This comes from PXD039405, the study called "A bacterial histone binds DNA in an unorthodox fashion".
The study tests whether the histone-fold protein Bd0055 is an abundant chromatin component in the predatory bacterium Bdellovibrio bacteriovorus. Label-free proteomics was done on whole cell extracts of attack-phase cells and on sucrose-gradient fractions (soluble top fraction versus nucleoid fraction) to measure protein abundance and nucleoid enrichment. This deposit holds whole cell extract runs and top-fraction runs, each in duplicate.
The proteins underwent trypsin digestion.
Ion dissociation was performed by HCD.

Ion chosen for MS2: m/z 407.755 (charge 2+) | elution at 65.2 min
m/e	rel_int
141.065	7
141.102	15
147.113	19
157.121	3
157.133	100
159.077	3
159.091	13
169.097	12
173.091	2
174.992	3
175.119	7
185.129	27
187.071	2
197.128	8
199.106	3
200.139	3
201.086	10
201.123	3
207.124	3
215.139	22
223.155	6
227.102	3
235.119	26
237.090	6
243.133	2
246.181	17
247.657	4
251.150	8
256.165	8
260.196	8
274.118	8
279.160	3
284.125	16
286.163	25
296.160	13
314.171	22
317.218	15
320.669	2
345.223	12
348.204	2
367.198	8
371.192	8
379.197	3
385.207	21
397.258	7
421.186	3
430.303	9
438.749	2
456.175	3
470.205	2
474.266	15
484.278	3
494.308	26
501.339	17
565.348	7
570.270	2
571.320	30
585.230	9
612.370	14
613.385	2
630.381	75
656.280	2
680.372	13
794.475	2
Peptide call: AIEALAVK (near certain)
Mods: none
Molecular formula: C37H67N9O11
Calculated monoisotopic mass: 813.4960 Da
Share of listed intensity explained: 53%
Bonds covered: 6 of 7
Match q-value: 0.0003
Protein: Putative disulphide-isomerase (Bd1341, Q6MNB8)
Residues: 267-274
Stretches of unproven order: A1-I2
Annotated peaks: 147.113 (y(1)) | 157.133 (a(2)) | 173.091 (int(EA-CO)) | 185.129 (b(2)) | 201.086 (int(EA)) | 215.139 (int(IE-CO)) | 243.133 (int(IE)) | 246.181 (y(2)) | 256.165 (int(ALA)) | 296.160 (b(3)-H2O) | 314.171 (b(3)) | 317.218 (y(3)) | 367.198 (b(4)-H2O) | 385.207 (b(4)) | 430.303 (y(4)) | 501.339 (y(5)) | 612.370 (y(6)-H2O) | 630.381 (y(6))